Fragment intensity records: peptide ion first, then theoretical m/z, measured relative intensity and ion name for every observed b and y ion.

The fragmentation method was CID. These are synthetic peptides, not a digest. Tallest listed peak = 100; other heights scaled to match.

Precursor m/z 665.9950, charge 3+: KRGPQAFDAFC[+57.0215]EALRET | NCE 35
203.108 1 y3^2+
220.142 1 b4^2+
249.108 1 y2
284.172 3 b5^2+
285.203 4 b2
295.169 1 y5^2+
319.690 5 b6^2+
342.225 1 b3
359.690 2 y6^2+
393.224 20 b7^2+
405.209 37 y3
439.705 14 y7^2+
450.738 73 b8^2+
486.257 27 b9^2+
513.240 12 y8^2+
518.293 46 y4
548.758 4 y9^2+
559.791 62 b10^2+
567.336 16 b5
589.330 64 y5
606.272 19 y10^2+
638.373 25 b6
639.806 40 b11^2+
679.806 1 y11^2+
704.327 29 b12^2+
715.324 3 y12^2+
718.373 76 y6
739.846 25 b13^2+
779.354 3 y13^2+
785.442 17 b7
796.388 61 b14^2+
827.880 3 y14^2+
856.391 7 y15^2+
874.438 55 b15^2+
878.404 100 y7
900.469 23 b8
934.441 12 y16^2+
938.960 54 b16^2+
971.506 20 b9
1025.472 35 y8
1096.509 41 y9
1118.574 14 b10
1211.536 12 y10
1278.605 1 b11
1358.604 2 y11
1407.647 1 b12
1429.642 1 y12
1478.685 1 b13
1591.769 1 b14

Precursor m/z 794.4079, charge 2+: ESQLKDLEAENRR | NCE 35
331.220 2 y2
345.140 6 b3
351.177 1 b6^2+
444.238 8 y7^2+
445.263 19 y3
458.225 7 b4
472.240 1 b8^2+
501.752 10 y8^2+
507.759 1 b9^2+
565.799 4 y9^2+
572.280 6 b10^2+
574.306 3 y4
586.320 7 b5
622.341 12 y10^2+
629.302 4 b11^2+
645.343 28 y5
686.371 11 y11^2+
701.346 55 b6
707.352 6 b12^2+
729.887 97 y12^2+
774.385 4 y6
814.430 5 b7
887.469 100 y7
943.473 14 b8
1002.496 16 y8
1014.510 2 b9
1130.591 2 y9
1143.553 11 b10
1243.675 1 y10
1257.596 1 b11
1371.734 2 y11
1413.697 23 b12

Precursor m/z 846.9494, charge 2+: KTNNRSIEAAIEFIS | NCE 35
344.193 1 b3
366.202 1 y3
407.730 1 b7^2+
458.236 1 b4
472.251 1 b8^2+
495.245 1 y4
543.289 4 b10^2+
599.831 6 b11^2+
608.329 3 y5
614.337 2 b5
618.335 2 y11^2+
664.352 16 b12^2+
675.357 1 y12^2+
679.366 2 y6
701.369 1 b6
732.378 2 y13^2+
737.886 56 b13^2+
750.403 2 y7
794.428 100 b14^2+
814.453 5 b7
879.446 1 y8
943.496 6 b8
992.530 1 y9
1014.533 6 b9
1085.570 7 b10
1198.654 8 b11
1327.696 2 b12
1349.706 1 y12
1463.749 1 y13
1474.765 1 b13
1564.797 1 y14

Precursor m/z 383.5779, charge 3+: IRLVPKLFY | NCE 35
182.081 21 y1
192.142 1 b3^2+
241.676 59 b4^2+
270.192 26 b2
285.668 1 y4^2+
290.202 3 b5^2+
329.150 1 y2
334.194 78 y5^2+
354.250 1 b6^2+
383.277 1 b3
383.729 1 y6^2+
410.792 2 b7^2+
440.271 1 y7^2+
442.234 1 y3
482.345 46 b4
484.326 84 b8^2+
518.321 1 y8^2+
570.329 3 y4
579.398 1 b5
667.381 100 y5
707.493 1 b6
766.450 1 y6
820.577 1 b7

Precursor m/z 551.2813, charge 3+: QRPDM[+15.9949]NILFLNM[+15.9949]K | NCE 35
249.127 1 b4^2+
261.141 3 y4^2+
285.167 5 b2
294.148 2 y2
334.675 7 y5^2+
379.666 9 b6^2+
391.217 13 y6^2+
408.191 18 y3
436.208 100 b7^2+
447.760 2 y7^2+
492.750 65 b8^2+
497.247 4 b4
504.781 5 y8^2+
521.275 24 y4
566.284 14 b9^2+
578.299 1 y9^2+
622.826 24 b10^2+
644.282 2 b5
668.344 55 y5
679.848 3 b11^2+
684.339 5 y11^2+
753.366 3 b12^2+
758.325 6 b6
762.389 6 y12^2+
781.428 87 y6
871.409 8 b7
894.512 1 y7
984.493 3 b8
1008.555 1 y8
1131.562 1 b9

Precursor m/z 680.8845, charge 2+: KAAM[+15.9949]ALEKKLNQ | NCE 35
200.139 1 b2
261.119 9 y2
271.176 1 b3
366.191 1 b7^2+
374.203 4 y3
380.222 4 y6^2+
418.212 2 b4
430.239 1 b8^2+
472.282 1 y8^2+
489.249 6 b5
494.286 4 b9^2+
502.298 14 y4
545.800 1 y9^2+
550.828 11 b10^2+
581.318 32 y10^2+
602.333 10 b6
607.850 100 b11^2+
616.837 39 y11^2+
630.393 28 y5
731.376 18 b7
759.436 15 y6
859.471 18 b8
872.520 14 y7
943.557 13 y8
987.566 18 b9
1090.593 4 y9
1100.650 18 b10
1161.630 3 y10
1214.693 5 b11
1232.667 2 y11

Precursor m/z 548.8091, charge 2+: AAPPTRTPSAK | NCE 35
218.150 1 y2
240.134 2 b3
305.182 1 y3
330.195 1 y6^2+
337.187 1 b4
348.195 1 b7^2+
396.722 1 b8^2+
402.235 3 y4
429.246 2 y8^2+
438.235 1 b5
475.756 1 b10^2+
477.772 100 y9^2+
503.282 3 y5
513.291 10 y10^2+
659.383 6 y6
695.383 4 b7
760.431 1 y7
792.436 1 b8
857.484 6 y8
879.468 1 b9
950.505 1 b10
954.537 2 y9

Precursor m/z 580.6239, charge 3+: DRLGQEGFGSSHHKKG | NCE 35
204.134 12 y2
235.148 1 y4^2+
272.135 4 b2
285.653 3 b5^2+
303.677 6 y5^2+
332.229 14 y3
347.193 5 y6^2+
350.175 1 b6^2+
385.219 4 b3
390.709 3 y7^2+
419.220 12 y8^2+
442.241 1 b4
469.288 18 y4
480.730 6 b9^2+
492.754 21 y9^2+
521.265 30 y10^2+
524.246 11 b10^2+
606.347 6 y5
636.292 16 b12^2+
649.815 6 y12^2+
678.326 4 y13^2+
693.379 14 y6
699.342 22 b6
704.821 29 b13^2+
756.363 23 b7
768.869 100 b14^2+
780.411 6 y7
812.919 3 y15^2+
832.916 5 b15^2+
837.433 15 y8
903.432 8 b8
960.453 6 b9
984.501 4 y9
1041.522 1 y10
1047.485 2 b10
1134.517 2 b11
1170.565 1 y11
1271.576 8 b12

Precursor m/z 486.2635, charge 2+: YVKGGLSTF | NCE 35
166.086 15 y1
253.142 1 b5^2+
263.139 31 b2
267.134 13 y2
309.684 1 b6^2+
353.200 1 b7^2+
354.166 6 y3
355.198 1 y7^2+
391.234 3 b3
403.724 5 b8^2+
404.732 1 y8^2+
448.255 1 b4
467.250 1 y4
505.277 1 b5
524.271 1 y5
581.293 10 y6
618.361 14 b6
705.393 14 b7
709.388 100 y7
806.441 34 b8
808.456 3 y8

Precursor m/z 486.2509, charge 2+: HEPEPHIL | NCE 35
240.152 1 y4^2+
245.186 5 y2
247.106 1 b4^2+
267.109 56 b2
295.632 1 b5^2+
353.200 1 y6^2+
364.162 100 b3
382.245 1 y3
417.721 1 y7^2+
420.704 81 b7^2+
479.298 39 y4
493.204 18 b4
590.257 2 b5
608.340 1 y5
705.393 67 y6
727.316 20 b6
834.436 3 y7
840.400 1 b7

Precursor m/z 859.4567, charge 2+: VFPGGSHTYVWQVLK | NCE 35
247.144 1 b2
260.197 1 y2
359.265 1 y3
392.193 1 b8^2+
401.218 1 b4
458.240 1 b5
468.271 1 y7^2+
487.324 1 y4
523.259 1 b10^2+
545.272 1 b6
587.324 1 y9^2+
616.298 1 b11^2+
659.351 1 y11^2+
673.403 3 y5
680.328 2 b12^2+
682.331 2 b7
687.862 1 y12^2+
729.862 1 b13^2+
736.388 100 y13^2+
772.472 2 y6
783.378 1 b8
786.404 1 b14^2+
809.922 5 y14^2+
935.535 2 y7
946.442 1 b9
1036.583 3 y8
1045.510 2 b10
1173.641 2 y9
1231.589 1 b11
1260.674 1 y10
1317.695 1 y11
1359.648 2 b12
1374.716 1 y12
1458.716 1 b13
1471.769 2 y13
1571.801 1 b14

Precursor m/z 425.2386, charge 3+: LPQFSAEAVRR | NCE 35
175.119 1 y1
211.144 6 b2
215.648 1 y3^2+
251.166 9 y4^2+
315.688 1 y5^2+
331.220 1 y2
339.203 2 b3
351.206 2 y6^2+
394.722 10 y7^2+
430.288 1 y3
468.257 24 y8^2+
486.271 1 b4
501.326 1 y4
532.286 93 y9^2+
550.298 1 b10^2+
573.303 1 b5
580.812 100 y10^2+
630.368 1 y5
644.340 1 b6
773.383 2 b7
844.420 1 b8